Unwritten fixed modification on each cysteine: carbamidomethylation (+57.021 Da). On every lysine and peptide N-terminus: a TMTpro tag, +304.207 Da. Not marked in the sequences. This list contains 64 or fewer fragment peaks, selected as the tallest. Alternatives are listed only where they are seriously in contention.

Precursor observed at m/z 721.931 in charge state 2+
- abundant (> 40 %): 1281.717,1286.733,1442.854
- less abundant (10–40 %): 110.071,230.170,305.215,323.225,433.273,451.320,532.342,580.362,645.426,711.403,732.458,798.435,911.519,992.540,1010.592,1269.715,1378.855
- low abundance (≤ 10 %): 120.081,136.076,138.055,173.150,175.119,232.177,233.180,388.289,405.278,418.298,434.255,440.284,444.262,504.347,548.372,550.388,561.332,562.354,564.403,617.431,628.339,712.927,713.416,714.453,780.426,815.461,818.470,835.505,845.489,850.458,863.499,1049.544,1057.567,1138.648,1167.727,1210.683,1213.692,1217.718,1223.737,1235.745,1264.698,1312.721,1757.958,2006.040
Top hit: QVLSMEK, 0.99
Modified residues: only the fixed ones; Molecular formula: C51[13C]14H113N11[15N]4O18S; Calculated mass: 1441.8460 Da; Intensity explained: 51%; Bond coverage: 6 of 6; Neutral mass: 1441.847 Da; Residues whose order the peaks leave open: none
Assigned peaks: [(1442.854, "p"), (433.273, "b1"), (451.320, "y1"), (532.342, "b2"), (798.435, "y4"), (645.426, "b3"), (911.519, "y5"), (305.215, "intact tag"), (732.458, "b4"), (992.540, "b6"), (1010.592, "y6"), (580.362, "y2"), (711.403, "y3"), (863.499, "b5"), (405.278, "a1"), (504.347, "a2"), (845.489, "b5-H2O"), (617.431, "a3"), (713.416, "p-NH3(2+)"), (712.927, "p-H2O(2+)"), (714.453, "b4-H2O"), (562.354, "y2-H2O"), (835.505, "a5"), (780.426, "y4-H2O")]

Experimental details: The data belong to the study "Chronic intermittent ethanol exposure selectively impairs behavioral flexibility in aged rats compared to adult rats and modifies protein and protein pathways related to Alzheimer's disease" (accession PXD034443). Sampled organism(s): Rattus norvegicus. Young adult (8 weeks) and aged (70 weeks) rats received ethanol or water by gavage every other day ten times, then were tested for spatial memory and behavioral flexibility. Hippocampal proteomes and phosphoproteomes were compared between ethanol- and water-treated rats within each age group using TMTpro multiplexing, with one plex per age group fractionated into many runs. Sample conditions: material: hippocampus; time: young adult (8 weeks old at start); tmt mix: ethanol gavage and water gavage rats; fraction: 9. Cleaved with trypsin. MS instrument: Q Exactive HF.